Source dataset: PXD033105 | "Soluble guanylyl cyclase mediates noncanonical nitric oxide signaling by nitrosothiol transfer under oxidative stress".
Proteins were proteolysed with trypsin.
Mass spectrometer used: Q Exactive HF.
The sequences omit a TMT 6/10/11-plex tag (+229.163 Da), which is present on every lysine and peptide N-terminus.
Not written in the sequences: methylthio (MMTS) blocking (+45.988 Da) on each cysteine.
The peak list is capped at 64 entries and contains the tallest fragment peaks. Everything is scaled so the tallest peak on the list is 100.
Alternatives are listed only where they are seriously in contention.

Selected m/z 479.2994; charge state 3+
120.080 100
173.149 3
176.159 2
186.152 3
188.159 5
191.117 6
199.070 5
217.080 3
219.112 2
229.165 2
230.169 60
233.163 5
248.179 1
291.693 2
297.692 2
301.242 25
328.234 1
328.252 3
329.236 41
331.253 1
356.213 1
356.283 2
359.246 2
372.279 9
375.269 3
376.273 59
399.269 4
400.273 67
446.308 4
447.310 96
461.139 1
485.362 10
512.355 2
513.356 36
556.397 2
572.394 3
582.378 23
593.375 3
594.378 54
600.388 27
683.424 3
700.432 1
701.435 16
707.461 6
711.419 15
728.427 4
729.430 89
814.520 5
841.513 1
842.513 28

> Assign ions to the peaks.
376.273	y1
447.310	y2
594.378	y3
297.692	y3^2
707.461	y4
329.236	b1
400.273	b2
513.356	b3
600.388	b4
729.430	b5
842.513	b6
359.246	y1-NH3
582.378	b4-H2O
711.419	b5-H2O
301.242	a1
372.279	a2
485.362	a3
572.394	a4
701.435	a5
814.520	a6
191.117	int. FA-CO
199.070	int. SE-H2O
217.080	int. SE
219.112	int. FA
120.080	Imm-F
230.169	intact tag

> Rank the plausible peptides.
VAISELFAK
Assignment confidence: confident

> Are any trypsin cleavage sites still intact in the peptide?
No.

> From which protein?
Nucleolin (Ncl, P13383, Rattus norvegicus), residues 329 to 337.